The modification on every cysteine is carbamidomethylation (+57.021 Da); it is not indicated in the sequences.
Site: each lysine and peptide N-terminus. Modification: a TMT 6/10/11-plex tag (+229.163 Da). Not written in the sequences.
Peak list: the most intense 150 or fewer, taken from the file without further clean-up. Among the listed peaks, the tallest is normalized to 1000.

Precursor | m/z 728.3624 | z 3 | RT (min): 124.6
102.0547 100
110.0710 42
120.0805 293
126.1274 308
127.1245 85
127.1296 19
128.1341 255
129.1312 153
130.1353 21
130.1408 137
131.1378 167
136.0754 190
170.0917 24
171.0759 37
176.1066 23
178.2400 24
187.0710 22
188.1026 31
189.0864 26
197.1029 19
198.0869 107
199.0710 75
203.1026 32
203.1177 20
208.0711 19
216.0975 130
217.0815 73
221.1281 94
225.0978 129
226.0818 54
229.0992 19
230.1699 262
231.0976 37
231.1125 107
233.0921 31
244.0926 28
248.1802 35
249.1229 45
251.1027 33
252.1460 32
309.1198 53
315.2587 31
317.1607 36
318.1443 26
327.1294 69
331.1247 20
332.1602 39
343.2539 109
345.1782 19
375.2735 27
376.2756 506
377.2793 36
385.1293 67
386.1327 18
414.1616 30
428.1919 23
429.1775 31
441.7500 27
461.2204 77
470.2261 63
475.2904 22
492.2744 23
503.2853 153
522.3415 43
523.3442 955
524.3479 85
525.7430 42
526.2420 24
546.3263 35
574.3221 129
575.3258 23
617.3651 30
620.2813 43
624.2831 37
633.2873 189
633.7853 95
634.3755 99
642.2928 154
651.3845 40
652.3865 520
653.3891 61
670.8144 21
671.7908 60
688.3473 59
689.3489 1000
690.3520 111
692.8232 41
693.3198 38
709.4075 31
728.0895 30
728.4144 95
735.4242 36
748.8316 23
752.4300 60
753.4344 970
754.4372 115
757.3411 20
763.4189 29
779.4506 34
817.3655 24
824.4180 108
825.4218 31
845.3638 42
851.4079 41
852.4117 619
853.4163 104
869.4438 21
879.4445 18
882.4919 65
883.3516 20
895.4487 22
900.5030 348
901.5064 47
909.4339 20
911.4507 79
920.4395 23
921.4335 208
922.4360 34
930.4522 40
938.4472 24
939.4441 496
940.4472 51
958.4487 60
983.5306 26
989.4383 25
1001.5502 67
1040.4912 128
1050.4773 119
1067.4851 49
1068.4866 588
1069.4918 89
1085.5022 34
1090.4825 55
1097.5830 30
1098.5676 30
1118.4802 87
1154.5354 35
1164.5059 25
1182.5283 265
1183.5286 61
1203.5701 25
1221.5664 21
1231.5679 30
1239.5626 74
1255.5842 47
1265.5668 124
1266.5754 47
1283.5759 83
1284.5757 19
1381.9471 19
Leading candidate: LCADYSENTFTEFK
Est. probability: 0.99
Modified residues: only the fixed ones
Calculated monoisotopic mass: 2182.0658 Da
Error: -0.2 ppm
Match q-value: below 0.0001
From protein: Vitamin D-binding protein (GC, A0ABI7XRM3)
Precursor neutral mass: 2182.065 Da
Residues the ladder does not order: none
Identified fragments: [(376.2756, "y1"), (523.3442, "y2"), (652.3865, "y3"), (753.4344, "y4"), (900.5030, "y5"), (1001.5502, "y6"), (343.2539, "b1"), (503.2853, "b2"), (574.3221, "b3"), (689.3489, "b4"), (852.4117, "b5"), (939.4441, "b6"), (1068.4866, "b7"), (1182.5283, "b8"), (1283.5759, "b9"), (634.3755, "y3-H2O"), (735.4242, "y4-H2O"), (882.4919, "y5-H2O"), (441.7500, "y5-H2O++"), (983.5306, "y6-H2O"), (492.2744, "y6-H2O++"), (1097.5830, "y7-H2O"), (1098.5676, "y7-NH3"), (921.4335, "b6-H2O"), (1050.4773, "b7-H2O"), (1265.5668, "b9-H2O"), (315.2587, "a1"), (475.2904, "a2"), (546.3263, "a3"), (824.4180, "a5"), (911.4507, "a6"), (1040.4912, "a7"), (1154.5354, "a8"), (1255.5842, "a9"), (187.0710, "int. AD"), (188.1026, "int. NT-CO"), (189.0864, "int. SE-CO"), (198.0869, "int. NT-H2O"), (199.0710, "int. SE-H2O"), (203.1026, "int. TE-CO"), (216.0975, "int. NT"), (217.0815, "int. SE"), (221.1281, "int. TF-CO"), (226.0818, "int. EN-H2O"), (231.0976, "int. TE"), (231.1125, "int. TF-H2O"), (233.0921, "int. YS-H2O"), (244.0926, "int. EN"), (249.1229, "int. TF"), (251.1027, "int. YS"), (331.1247, "int. SEN"), (102.0547, "imm. E"), (120.0805, "imm. F"), (136.0754, "imm. Y"), (230.1699, "tag ion"), (126.1274, "reporter ion"), (127.1245, "reporter ion"), (127.1296, "reporter ion"), (128.1341, "reporter ion"), (129.1312, "reporter ion"), (130.1353, "reporter ion"), (130.1408, "reporter ion"), (131.1378, "reporter ion"), (377.2793, "y1 isotope"), (524.3479, "y2 isotope"), (575.3258, "b3 isotope"), (653.3891, "y3 isotope"), (690.3520, "b4 isotope"), (754.4372, "y4 isotope"), (825.4218, "a5 isotope"), (853.4163, "b5 isotope"), (901.5064, "y5 isotope"), (922.4360, "b6-H2O isotope"), (940.4472, "b6 isotope"), (1069.4918, "b7 isotope"), (1183.5286, "b8 isotope"), (1266.5754, "b9-H2O isotope"), (1284.5757, "b9 isotope")]

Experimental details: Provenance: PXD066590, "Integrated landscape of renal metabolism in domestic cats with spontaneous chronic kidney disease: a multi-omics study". Sample origin: Felis catus. Sample details: material: kidney medulla. For digestion, trypsin was used. The peptides were measured on Orbitrap Fusion Lumos.